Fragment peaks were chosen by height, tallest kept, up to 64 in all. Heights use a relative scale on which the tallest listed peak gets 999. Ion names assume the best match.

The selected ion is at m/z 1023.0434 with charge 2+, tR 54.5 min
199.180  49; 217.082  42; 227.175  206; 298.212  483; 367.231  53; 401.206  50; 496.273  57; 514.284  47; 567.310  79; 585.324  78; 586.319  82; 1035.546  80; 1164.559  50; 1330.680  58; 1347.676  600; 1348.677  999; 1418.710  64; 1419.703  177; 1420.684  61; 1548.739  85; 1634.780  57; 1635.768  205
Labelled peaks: y13 at 1347.68, y14 +A at 1418.71, y16 +SE at 1634.78, b2 +LI at 227.18, b3 +A at 298.21, a2 at 199.18
Peptide candidates:
  LIALSEAPSESSLTSEIAAR - 90%
Modified residues: none
Molecular formula: C87H149N23O33
Calculated monoisotopic mass: 2044.0688 Da
Mass error: +1.7 ppm
Intensity explained: 40%
Cleavages seen: 5 of 19
Species: Amycolatopsis mediterranei
Order not shown by the fragments: S5-E6, P8-R20

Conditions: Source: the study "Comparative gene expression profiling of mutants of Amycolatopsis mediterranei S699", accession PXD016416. The sample was obtained from Amycolatopsis mediterranei S699. Conditions of this sample: material: cells. Proteolysis was carried out with trypsin. Mass spectrometer: Q Exactive.